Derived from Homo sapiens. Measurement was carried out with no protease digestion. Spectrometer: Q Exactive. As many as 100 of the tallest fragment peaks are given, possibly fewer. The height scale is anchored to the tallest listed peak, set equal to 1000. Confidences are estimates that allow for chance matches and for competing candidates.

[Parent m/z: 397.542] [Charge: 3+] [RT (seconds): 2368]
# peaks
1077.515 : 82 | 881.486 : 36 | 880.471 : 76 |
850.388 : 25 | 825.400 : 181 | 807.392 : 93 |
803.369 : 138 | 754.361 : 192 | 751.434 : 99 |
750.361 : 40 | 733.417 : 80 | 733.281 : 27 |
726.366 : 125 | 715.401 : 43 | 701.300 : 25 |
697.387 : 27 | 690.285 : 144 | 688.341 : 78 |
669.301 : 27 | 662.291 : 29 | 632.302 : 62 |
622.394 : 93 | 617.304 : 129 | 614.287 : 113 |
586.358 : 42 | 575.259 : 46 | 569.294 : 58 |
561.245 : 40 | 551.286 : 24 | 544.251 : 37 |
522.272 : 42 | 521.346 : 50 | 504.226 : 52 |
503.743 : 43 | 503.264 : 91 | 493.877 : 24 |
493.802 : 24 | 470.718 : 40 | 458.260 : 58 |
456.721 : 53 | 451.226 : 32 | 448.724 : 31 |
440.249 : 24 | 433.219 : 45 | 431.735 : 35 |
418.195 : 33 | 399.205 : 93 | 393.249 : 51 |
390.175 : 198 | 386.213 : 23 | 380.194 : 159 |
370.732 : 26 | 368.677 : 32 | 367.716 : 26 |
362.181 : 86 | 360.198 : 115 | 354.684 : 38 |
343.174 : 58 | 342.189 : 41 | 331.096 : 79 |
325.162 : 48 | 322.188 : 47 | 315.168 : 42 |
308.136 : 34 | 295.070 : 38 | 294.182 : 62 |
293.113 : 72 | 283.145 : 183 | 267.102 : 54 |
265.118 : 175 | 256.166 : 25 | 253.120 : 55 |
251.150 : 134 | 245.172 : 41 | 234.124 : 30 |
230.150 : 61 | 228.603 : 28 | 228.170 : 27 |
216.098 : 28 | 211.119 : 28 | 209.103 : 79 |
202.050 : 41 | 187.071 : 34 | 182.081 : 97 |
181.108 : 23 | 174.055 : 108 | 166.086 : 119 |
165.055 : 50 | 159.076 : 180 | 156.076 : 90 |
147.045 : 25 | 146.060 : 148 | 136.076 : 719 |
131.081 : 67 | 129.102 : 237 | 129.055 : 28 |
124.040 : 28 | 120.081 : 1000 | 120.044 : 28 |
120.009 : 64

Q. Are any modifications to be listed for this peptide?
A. No modifications to list.

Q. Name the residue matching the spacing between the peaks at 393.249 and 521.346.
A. Difference 128.097, in line with lysine (K) (residue mass 128.095).

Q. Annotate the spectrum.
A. 120.08 = imm F; 136.08 = imm Y; 166.09 = y1; 251.15 = y6³⁺; 283.15 = a2; 294.18 = y2; 393.25 = y3; 431.74 = y7-H2O²⁺; 458.26 = int(ETKV); 521.35 = y4; 522.27 = y8²⁺; 622.39 = y5; 733.42 = y6-H2O; 751.43 = y6; 880.47 = y7

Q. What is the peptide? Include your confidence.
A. FYEETKVKF
Probability: 0.99
Lower-ranked matches: none in contention